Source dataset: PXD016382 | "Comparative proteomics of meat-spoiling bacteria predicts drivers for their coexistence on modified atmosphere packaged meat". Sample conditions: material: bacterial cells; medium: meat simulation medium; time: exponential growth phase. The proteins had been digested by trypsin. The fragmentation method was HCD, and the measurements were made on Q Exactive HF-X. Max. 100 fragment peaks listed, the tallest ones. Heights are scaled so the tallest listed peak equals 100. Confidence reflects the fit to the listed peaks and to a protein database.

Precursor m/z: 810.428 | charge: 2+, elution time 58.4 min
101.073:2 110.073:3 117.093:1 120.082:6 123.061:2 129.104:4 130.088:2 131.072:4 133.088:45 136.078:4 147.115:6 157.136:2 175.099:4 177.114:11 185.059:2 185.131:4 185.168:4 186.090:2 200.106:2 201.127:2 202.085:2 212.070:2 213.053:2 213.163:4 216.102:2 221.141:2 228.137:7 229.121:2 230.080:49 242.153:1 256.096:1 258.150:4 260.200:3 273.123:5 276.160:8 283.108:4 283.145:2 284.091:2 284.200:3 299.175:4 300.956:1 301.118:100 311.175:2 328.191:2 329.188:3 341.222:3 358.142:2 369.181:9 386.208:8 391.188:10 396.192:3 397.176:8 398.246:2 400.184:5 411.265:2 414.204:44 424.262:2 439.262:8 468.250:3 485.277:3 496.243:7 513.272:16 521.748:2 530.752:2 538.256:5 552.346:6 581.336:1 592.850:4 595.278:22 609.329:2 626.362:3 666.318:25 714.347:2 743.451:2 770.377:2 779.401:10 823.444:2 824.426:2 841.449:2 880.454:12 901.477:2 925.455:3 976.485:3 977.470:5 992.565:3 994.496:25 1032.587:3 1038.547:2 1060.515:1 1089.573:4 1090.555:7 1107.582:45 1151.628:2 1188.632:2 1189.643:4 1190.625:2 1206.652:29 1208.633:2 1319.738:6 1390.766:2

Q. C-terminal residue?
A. K, lysine.

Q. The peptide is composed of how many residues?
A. It contains 15 residues.

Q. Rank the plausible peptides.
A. DNALVLNTIAGFDEK (99%)

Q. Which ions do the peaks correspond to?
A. 301.118 b3, 230.080 b2, 1107.582 y10, 414.204 b4, 1206.652 y11, 666.318 y6, 994.496 y9, 595.278 y5, 513.272 b5, 880.454 y8, 779.401 y7, 391.188 y3, 276.160 y2, 386.208 a4, 397.176 b4-NH3, 228.137 internal LN, 496.243 b5-NH3, 1090.555 y10-NH3, 120.082 immonium F, 1319.738 y12, 147.115 y1, 273.123 a3, 977.470 y9-NH3, 538.256 y4, 258.150 y2-H2O, 185.168 internal LV-CO, 213.163 internal LV, 299.175 internal NAL, 129.104 y1-H2O, 283.108 b3-H2O, 185.131 internal AL, 1089.573 y10-H2O, 329.188 internal LNT, 485.277 a5, 626.362 b6, 284.200 internal ALV, 976.485 y9-H2O, 396.192 b4-H2O, 212.070 b2-H2O, 609.329 b6-NH3, 216.102 internal NT, 213.053 b2-NH3, 202.085 a2, 130.088 y1-NH3, 1188.632 y11-H2O, 823.444 b8-H2O, 284.091 b3-NH3, 186.090 internal NA, 824.426 b8-NH3, 157.136 internal AL-CO, 1390.766 y13, 841.449 b8, 311.175 internal LNT-H2O, 398.246 internal NALV, 242.153 internal IAG

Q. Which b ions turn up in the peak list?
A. b2, b3, b4, b5, b6 and b8.

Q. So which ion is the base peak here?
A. m/z: 301.118 | Ion: b3 | Description: the first 3 residues (DNA), charge 1+

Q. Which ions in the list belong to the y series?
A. y1, y2, y3, y4, y5, y6, y7, y8, y9, y10, y11, y12 and y13.